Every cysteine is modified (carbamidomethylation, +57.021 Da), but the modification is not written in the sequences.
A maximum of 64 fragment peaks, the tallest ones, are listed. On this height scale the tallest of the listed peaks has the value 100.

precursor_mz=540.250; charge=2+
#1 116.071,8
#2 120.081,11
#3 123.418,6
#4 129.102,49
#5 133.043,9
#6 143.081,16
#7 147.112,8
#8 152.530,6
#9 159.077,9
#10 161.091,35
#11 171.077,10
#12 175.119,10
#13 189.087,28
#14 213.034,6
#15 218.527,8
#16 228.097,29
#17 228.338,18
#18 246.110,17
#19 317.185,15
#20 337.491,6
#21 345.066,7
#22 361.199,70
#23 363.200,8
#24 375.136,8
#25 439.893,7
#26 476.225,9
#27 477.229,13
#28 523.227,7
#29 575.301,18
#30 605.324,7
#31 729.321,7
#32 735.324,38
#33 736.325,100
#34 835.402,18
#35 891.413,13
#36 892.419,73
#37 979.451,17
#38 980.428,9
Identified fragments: 175.119 [y1]; 361.199 [y2]; 476.225 [y3]; 575.301 [y4]; 735.324 [y5]; 891.413 [y7]; 189.087 [b2]; 246.110 [b3]; 171.077 [b2-H2O]; 228.097 [b3-H2O]; 161.091 [a2]; 375.136 [CVD internal]; 133.043 [Imm-C(cam)]
Proposed peptide: TSGVCVDWR
Match confidence: 0.99
Calculated mass: 1078.4866 Da
Matched intensity: 40%
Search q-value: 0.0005
Source protein: von Willebrand factor (Vwf, Q8CIZ8)
Residues: 2186-2194
Precursor neutral mass: 1078.485 Da
Order taken from the database: T1-S2

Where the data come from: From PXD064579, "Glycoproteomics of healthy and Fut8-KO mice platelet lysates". The material is from Mus musculus. Sample conditions: material: platelet lysate; extract: HILIC glycopeptide enrichment of tryptic peptides. Digestion enzyme: trypsin. Instrument: Orbitrap Exploris 480; fragmentation: HCD.